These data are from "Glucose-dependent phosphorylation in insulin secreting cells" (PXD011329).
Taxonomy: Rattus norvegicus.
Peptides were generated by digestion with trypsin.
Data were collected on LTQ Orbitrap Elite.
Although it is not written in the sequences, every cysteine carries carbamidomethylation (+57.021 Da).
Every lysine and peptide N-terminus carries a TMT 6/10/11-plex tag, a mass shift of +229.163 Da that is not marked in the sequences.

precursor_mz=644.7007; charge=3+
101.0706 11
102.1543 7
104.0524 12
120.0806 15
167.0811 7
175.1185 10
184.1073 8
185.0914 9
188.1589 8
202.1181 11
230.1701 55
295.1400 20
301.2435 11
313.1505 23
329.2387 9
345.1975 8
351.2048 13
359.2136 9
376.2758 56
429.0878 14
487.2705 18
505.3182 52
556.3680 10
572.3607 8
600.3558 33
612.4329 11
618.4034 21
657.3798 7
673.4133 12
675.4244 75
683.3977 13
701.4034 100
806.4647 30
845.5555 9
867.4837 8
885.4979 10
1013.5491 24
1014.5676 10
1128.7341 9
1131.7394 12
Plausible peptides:
- EQLTPSQLMGLEK (prob. 99%)
Modified residues: only the fixed ones | Theoretical neutral mass: 1931.0803 Da | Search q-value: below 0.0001 | Source protein: Transcription factor A, mitochondrial (Tfam, Q91ZW1) | Neutral mass: 1931.080 Da
Explained peaks: [(101.0706, "imm. Q"), (104.0524, "imm. M"), (167.0811, "PS-H2O internal"), (185.0914, "PS internal"), (230.1701, "whole tag"), (295.1400, "PSQ-H2O internal"), (313.1505, "PSQ internal"), (359.2136, "b1"), (376.2758, "y1"), (487.2705, "b2"), (505.3182, "y2"), (572.3607, "a3"), (600.3558, "b3"), (618.4034, "y3"), (673.4133, "a4"), (675.4244, "y4"), (683.3977, "b4-H2O"), (701.4034, "b4"), (806.4647, "y5"), (867.4837, "b6-H2O"), (1013.5491, "b7")]